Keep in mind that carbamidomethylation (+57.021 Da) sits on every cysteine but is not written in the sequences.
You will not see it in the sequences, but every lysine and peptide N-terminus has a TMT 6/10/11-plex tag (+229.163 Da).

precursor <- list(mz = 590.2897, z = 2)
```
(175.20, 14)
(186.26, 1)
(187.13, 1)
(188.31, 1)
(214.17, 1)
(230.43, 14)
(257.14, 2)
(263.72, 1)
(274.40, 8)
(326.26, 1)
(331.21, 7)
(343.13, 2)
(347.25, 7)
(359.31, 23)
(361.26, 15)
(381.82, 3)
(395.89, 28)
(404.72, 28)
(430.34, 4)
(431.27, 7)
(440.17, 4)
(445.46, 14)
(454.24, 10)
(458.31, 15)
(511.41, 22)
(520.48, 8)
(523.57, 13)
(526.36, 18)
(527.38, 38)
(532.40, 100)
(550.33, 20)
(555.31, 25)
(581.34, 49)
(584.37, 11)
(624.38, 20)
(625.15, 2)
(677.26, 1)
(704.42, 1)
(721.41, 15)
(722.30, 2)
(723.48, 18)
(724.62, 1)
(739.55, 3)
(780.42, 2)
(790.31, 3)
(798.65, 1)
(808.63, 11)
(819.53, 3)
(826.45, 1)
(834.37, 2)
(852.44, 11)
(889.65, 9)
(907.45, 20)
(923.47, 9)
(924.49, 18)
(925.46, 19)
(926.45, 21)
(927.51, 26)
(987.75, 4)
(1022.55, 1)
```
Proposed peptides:
* EVS[Phospho]GHSVR, fairly high
Modified residues: phosphorylation on S3
Monoisotopic mass: 1178.5648 Da
Matched intensity: 43%
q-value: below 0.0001
Source protein: SAFB-like transcription modulator (SLTM, Q9NWH9)
Residues: 907-914
Precursor neutral mass: 1178.565 Da
Residues the ladder does not order: G4-H5
Peak annotations: 175.20: y1; 257.14: y2-NH3; 274.40: y2; 331.21: a1; 343.13: y3-H2O; 359.31: b1; 361.26: y3; 404.72: b6-H3PO4++; 430.34: a2; 440.17: b2-H2O; 458.31: b2; 527.38: b3-H3PO4; 555.31: y5; 581.34: p-H2O++; 584.37: b4-H3PO4; 624.38: y6-H3PO4; 721.41: b5-H3PO4; 723.48: y7-H3PO4; 724.62: y7-H3PO4 13C; 819.53: b5; 907.45: b7-H3PO4

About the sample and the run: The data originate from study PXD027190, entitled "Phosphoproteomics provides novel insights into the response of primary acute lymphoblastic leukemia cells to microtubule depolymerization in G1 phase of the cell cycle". The sample was sourced from Homo sapiens. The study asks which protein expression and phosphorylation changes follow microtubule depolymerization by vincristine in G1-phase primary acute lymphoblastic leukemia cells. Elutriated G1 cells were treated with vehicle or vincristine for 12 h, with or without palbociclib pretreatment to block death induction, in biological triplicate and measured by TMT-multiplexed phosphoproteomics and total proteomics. Recorded for this sample: strain: ALL-5 primary acute lymphoblastic leukemia cells; material: cells (G1 phase, elutriated); health: acute lymphoblastic leukemia; medium: Iscove's Modified Dulbecco's Medium with supplements; extract: phosphopeptide enriched (TiO2 and Fe-NTA). For digestion, trypsin was used. The instrument in this experiment was Orbitrap Fusion Lumos. Fragments were measured at unit resolution, so match them within 0.5 m/z.